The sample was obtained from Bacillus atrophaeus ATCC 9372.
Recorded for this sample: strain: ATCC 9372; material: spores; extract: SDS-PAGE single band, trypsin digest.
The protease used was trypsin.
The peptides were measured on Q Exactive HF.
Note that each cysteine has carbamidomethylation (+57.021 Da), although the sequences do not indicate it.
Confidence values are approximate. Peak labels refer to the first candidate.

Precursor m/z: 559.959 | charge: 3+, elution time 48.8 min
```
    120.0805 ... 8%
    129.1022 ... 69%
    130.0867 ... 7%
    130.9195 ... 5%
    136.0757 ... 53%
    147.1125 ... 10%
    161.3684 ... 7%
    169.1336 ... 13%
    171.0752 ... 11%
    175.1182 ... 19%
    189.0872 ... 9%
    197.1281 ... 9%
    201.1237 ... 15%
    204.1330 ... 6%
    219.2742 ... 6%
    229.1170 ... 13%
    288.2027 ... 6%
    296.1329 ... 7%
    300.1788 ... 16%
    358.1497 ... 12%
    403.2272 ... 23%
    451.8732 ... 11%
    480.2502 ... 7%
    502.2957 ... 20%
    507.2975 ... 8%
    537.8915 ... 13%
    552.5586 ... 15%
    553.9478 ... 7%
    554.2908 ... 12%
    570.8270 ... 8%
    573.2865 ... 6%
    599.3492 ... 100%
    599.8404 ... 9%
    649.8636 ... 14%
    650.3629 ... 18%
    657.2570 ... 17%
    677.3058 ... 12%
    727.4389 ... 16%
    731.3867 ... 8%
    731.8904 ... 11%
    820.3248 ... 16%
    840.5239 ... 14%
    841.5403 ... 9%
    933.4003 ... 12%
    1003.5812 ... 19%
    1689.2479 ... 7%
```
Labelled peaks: 175.1182 y1, 403.2272 y3, 502.2957 y4, 599.3492 y5, 300.1788 y5^2, 727.4389 y6, 840.5239 y7, 1003.5812 y8, 570.8270 y9^2, 649.8636 y11^2, 731.3867 y12^2, 657.2570 b6-H2O, 820.3248 b7-H2O, 933.4003 b8-H2O, 189.0872 a2, 553.9478 precursor-H2O^3, 169.1336 internal PV-CO, 197.1281 internal PV, 201.1237 internal VE-CO, 229.1170 internal VE, 296.1329 internal TGH, 358.1497 internal GHY, 136.0757 Y immonium, 650.3629 y11^2 M+1, 731.8904 y12^2 M+1
Best match: ESYTGHYLKPVVER, 0.99
Theoretical neutral mass: 1676.8522 Da | Explained intensity: 66% | Protein match: UvrABC system protein A (uvrA, A0ABM5M1K5) | Protein positions: 927-940 | Neutral mass: 1676.855 Da | Residues the ladder does not order: E1-S2, T4-G5, V12-E13